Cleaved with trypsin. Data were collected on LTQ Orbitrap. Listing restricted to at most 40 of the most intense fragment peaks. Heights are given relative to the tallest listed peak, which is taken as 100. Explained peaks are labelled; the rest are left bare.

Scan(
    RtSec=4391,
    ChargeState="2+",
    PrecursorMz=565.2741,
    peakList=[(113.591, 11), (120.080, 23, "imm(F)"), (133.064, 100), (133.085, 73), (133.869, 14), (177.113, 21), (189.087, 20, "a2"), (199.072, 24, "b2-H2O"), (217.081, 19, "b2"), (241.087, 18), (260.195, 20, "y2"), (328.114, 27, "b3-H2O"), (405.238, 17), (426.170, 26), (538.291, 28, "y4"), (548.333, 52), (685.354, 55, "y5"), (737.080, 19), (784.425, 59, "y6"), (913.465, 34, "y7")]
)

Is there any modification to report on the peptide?
Negative.

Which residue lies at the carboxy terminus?
That is lysine (K).

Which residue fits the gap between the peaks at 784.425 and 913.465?
The residue matching the gap of 129.040 is glutamate (E), residue mass 129.043.

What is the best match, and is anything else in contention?
- DTEVFYDLK: 99%